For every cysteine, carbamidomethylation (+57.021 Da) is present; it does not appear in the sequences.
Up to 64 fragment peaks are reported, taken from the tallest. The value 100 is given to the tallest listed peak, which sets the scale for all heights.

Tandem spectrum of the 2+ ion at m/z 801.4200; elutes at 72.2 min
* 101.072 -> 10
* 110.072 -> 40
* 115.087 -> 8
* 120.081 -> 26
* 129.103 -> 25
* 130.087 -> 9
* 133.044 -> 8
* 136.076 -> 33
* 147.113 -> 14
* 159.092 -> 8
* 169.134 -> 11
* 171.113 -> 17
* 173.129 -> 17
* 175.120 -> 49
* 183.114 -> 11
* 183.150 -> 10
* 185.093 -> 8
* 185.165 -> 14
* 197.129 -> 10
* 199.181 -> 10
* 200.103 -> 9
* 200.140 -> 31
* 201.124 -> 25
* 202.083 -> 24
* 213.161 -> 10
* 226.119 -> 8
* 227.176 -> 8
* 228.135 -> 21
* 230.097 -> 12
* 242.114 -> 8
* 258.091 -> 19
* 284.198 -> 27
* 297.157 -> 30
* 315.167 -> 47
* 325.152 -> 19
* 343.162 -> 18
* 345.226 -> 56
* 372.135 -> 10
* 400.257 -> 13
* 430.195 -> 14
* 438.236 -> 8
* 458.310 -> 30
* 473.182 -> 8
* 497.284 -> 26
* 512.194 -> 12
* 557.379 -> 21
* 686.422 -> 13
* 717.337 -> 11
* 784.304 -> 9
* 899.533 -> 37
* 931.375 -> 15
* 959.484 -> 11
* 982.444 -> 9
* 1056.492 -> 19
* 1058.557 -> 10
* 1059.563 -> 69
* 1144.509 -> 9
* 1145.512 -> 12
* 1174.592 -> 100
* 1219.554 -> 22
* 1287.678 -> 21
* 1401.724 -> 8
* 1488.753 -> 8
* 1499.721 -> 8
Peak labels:
  1174.592 y10
  1059.563 y9
  345.226 y3
  175.120 y1
  315.167 b3
  899.533 y8
  200.140 internal-NL-CO
  297.157 b3-H2O
  458.310 y4
  284.198 internal-IGI
  201.124 b2
  202.083 internal-SN
  557.379 y5
  1287.678 y11
  228.135 internal-NL
  343.162 internal-NLD
  171.113 internal-IG
  173.129 a2
  430.195 internal-SNLD
  185.165 internal-VI-CO
  686.422 y6
  183.114 b2-H2O
  213.161 internal-VI
  1401.724 y12
  133.044 imm. C(cam)
  1488.753 y13
Best hit: ISNLDCVNEVIGIR
Estimated confidence: near certain, 99%
Formula: C67H116N20O23S | Monoisotopic mass: 1600.8243 Da | Bond coverage: 11 of 13 | Precursor neutral mass: 1600.825 Da

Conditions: This one is from Homo sapiens. Sample conditions: material: bladder tissue; method: LC-MS/MS, Q Exactive HF. Spectra were acquired by HCD fragmentation.